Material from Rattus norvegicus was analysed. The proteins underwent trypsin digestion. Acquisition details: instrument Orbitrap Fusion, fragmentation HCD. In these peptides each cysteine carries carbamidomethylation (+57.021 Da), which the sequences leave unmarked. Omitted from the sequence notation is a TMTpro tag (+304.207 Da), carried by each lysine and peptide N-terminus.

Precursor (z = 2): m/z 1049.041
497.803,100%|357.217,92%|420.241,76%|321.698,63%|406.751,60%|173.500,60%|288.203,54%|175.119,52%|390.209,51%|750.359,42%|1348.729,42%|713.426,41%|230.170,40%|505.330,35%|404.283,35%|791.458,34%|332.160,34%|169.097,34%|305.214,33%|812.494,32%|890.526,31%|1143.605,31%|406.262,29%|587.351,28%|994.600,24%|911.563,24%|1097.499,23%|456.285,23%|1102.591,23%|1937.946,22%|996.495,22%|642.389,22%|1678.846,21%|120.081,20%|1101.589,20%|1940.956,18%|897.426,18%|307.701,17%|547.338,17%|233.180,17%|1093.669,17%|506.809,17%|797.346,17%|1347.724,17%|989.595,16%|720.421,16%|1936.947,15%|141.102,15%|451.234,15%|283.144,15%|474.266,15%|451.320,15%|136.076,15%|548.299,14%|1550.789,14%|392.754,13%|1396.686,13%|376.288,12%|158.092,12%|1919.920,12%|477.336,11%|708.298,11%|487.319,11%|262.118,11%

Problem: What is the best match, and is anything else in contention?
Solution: DQSDFVGQTVELGELR
ID confidence: 99%

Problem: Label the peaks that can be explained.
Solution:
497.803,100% unknown|357.217,92% unknown|420.241,76% b1|321.698,63% unknown|406.751,60% unknown|173.500,60% unknown|288.203,54% y2|175.119,52% y1|390.209,51% unknown|750.359,42% b4|1348.729,42% unknown|713.426,41% unknown|230.170,40% unknown|505.330,35% unknown|404.283,35% unknown|791.458,34% unknown|332.160,34% unknown|169.097,34% unknown|305.214,33% intact tag|812.494,32% unknown|890.526,31% unknown|1143.605,31% unknown|406.262,29% unknown|587.351,28% y5|994.600,24% unknown|911.563,24% unknown|1097.499,23% unknown|456.285,23% unknown|1102.591,23% y10+i|1937.946,22% unknown|996.495,22% b6|642.389,22% unknown|1678.846,21% unknown|120.081,20% Imm-F|1101.589,20% y10|1940.956,18% unknown|897.426,18% b5|307.701,17% unknown|547.338,17% unknown|233.180,17% unknown|1093.669,17% unknown|506.809,17% unknown|797.346,17% unknown|1347.724,17% y12|989.595,16% unknown|720.421,16% unknown|1936.947,15% unknown|141.102,15% unknown|451.234,15% unknown|283.144,15% unknown|474.266,15% y4|451.320,15% unknown|136.076,15% unknown|548.299,14% b2|1550.789,14% unknown|392.754,13% unknown|1396.686,13% unknown|376.288,12% unknown|158.092,12% y1-17|1919.920,12% unknown|477.336,11% unknown|708.298,11% unknown|487.319,11% unknown|262.118,11% unknown